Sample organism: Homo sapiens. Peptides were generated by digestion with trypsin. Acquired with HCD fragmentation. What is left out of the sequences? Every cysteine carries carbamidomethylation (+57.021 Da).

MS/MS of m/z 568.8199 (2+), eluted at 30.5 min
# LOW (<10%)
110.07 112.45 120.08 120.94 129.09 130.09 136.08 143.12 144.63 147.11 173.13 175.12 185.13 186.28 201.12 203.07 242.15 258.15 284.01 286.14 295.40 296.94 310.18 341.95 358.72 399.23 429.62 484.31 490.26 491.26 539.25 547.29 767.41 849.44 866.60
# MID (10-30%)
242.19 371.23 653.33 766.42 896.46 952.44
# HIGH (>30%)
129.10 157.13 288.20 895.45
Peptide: LKEIYSDLR
Reliability: 99%
Mods: none
From protein: UDP-glucose:glycoprotein glucosyltransferase 2 (UGGT2, Q9NYU1)
Observed mass: 1135.625 Da
What each peak is: immonium Y = 136.08 | y1 = 175.12 | internal SD = 203.07 | b2 = 242.19 | internal KE = 258.15 | y2 = 288.20 | b3 = 371.23 | b4 = 484.31 | y4 = 490.26 | y5 = 653.33 | y6 = 766.42 | b7 = 849.44 | y7 = 895.45